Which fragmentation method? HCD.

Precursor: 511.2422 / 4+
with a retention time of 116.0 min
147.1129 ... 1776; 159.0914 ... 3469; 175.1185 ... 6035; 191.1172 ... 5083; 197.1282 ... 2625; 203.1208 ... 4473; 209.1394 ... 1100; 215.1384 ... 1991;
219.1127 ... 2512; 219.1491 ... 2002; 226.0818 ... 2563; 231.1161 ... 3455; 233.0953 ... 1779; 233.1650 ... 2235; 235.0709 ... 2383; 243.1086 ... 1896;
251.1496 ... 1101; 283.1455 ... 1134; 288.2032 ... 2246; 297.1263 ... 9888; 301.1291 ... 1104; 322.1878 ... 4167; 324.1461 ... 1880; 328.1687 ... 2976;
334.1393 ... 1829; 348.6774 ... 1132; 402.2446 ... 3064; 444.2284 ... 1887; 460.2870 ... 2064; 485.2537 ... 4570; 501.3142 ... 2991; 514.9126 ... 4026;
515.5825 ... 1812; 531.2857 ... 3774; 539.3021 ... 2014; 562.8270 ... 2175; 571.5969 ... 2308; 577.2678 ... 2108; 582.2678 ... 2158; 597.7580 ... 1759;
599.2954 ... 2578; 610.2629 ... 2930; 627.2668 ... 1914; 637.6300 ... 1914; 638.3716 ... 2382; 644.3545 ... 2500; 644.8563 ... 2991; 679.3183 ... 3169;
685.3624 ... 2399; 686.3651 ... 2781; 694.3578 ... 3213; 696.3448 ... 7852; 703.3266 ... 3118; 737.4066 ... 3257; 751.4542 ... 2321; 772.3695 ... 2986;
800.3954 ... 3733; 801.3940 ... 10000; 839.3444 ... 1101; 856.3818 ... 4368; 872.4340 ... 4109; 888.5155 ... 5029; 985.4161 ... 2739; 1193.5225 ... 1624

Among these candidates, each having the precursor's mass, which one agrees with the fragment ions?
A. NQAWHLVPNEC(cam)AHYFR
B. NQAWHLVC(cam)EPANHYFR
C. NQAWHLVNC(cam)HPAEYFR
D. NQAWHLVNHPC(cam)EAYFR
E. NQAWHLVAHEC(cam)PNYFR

E; NQAWHLVAHEC(cam)PNYFR.

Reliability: almost certain
Explained peaks: W immonium at 159.0914, y1 at 175.1185, b2-17 at 226.0818, b2 at 243.1086, y2 at 322.1878, y5^2 at 348.6774, y3 at 485.2537, y12^3 at 514.9126, y4-17 at 582.2678, y4 at 599.2954, y5-17 at 679.3183, y5 at 696.3448, y11^2 at 703.3266, y6-17 at 839.3444, y6 at 856.3818, y7 at 985.4161, y9 at 1193.5225